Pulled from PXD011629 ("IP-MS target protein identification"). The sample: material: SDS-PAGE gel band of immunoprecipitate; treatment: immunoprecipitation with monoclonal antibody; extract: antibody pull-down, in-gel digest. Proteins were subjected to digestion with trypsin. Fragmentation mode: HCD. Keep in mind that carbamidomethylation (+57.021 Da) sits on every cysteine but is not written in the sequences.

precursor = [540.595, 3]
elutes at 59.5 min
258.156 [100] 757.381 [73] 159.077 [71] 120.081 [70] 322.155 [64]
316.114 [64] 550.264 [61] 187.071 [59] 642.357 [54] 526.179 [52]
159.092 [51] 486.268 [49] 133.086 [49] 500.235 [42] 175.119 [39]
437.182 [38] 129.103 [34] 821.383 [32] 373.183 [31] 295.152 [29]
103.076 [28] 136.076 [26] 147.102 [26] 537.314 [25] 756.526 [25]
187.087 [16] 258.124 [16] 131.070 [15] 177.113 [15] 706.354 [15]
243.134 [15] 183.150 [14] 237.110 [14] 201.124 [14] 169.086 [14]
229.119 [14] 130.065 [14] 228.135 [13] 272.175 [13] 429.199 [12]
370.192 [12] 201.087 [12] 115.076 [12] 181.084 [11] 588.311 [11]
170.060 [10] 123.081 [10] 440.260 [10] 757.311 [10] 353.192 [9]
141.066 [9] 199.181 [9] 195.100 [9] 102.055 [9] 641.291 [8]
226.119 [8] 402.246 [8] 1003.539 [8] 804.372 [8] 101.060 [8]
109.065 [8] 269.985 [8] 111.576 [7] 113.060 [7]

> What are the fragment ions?
y1+ +R at 175.12, y2+ +M(ox) at 322.16, y3+ +D at 437.18, y4+ +L at 550.26, y6+ +GV at 706.35, y7+ +D at 821.38, b2+ +DA at 187.07, b3+ +E at 316.11, b4+ +L at 429.20, b5+ +A at 500.24, y2-CH4SO+ at 258.16, y3-CH4SO+ at 373.18, y4-CH4SO+ at 486.27, y6-CH4SO+ at 642.36, y7-CH4SO+ at 757.38, a2+ at 159.08, Imm-E at 102.06, Imm-W at 159.09

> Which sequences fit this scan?
DAELAWIDGVLDM(ox)R
Reliability: 99%

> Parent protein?
Cleavage and polyadenylation specificity factor subunit 2 (CPSF2, Q9P2I0, Homo sapiens), residues 625 to 638.

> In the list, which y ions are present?
y1, y2, y3, y4, y6 and y7.